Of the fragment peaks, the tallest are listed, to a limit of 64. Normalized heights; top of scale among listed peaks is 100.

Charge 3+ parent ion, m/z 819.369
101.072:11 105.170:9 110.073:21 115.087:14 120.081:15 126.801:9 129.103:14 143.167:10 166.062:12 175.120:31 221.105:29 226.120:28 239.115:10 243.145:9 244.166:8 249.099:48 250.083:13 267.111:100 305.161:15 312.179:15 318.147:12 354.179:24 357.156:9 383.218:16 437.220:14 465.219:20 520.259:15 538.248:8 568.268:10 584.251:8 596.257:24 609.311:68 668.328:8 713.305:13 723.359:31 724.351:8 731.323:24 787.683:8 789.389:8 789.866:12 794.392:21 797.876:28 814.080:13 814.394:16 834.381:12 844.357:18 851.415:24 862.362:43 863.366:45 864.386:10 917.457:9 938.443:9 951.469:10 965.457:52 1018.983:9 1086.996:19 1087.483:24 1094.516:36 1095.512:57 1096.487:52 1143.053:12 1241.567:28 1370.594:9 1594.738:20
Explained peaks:
b2+ 267.11
y5+ 609.31
y19++ 1095.51
y9+ 965.46
b2-H2O+ 249.10
b7+ isotope 863.37
b7+ 862.36
y10+ 1094.52
y1+ 175.12
y6+ 723.36
y14++ 797.88
y11+ 1241.57
int. PQ 226.12
b6+ 731.32
y8+ 851.42
int. PGYFM 596.26
b9+ 1087.48
int. PQQ 354.18
y7+ 794.39
Imm-H 110.07
y14+ 1594.74
int. PGYF 465.22
y19-NH3++ 1087.00
b7-H2O+ 844.36
y3+ 383.22
Imm-F 120.08
y2+ 312.18
y5++ 305.16
b6-H2O+ 713.31
y8-NH3+ 834.38
int. PGY 318.15
Imm-Q 101.07
a2+ 239.12
b6-H2O++ 357.16
b5+ 584.25
Best candidate: EHPGYFMPQQFENGANPEAHR
Assignment confidence: 99%
Modifications: none | Chemical formula: C108H150N32O33S | Intensity explained: 73% | Backbone bonds with an ion: 15 of 20 | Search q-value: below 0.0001 | From protein: Cysteine synthase (DEACI_2343, A0A8S0XBV4) | Position in protein: 138-158 | Taxon: Acididesulfobacillus acetoxydans | Neutral mass: 2455.085 Da

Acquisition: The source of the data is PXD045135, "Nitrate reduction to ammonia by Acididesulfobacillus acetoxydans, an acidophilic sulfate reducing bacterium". Origin (species): Acididesulfobacillus acetoxydans. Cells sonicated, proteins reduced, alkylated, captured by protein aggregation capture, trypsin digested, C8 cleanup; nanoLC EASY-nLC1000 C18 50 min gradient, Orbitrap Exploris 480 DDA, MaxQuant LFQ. Experimental condition: strain: DSM 29876; material: cells; medium: anoxic basal medium with glycerol and yeast extract; time: mid-exponential phase; treatment: nitrate as electron acceptor (20 mM nitrate). Digestion: trypsin. Spectra from Orbitrap Exploris 480, fragmentation method HCD.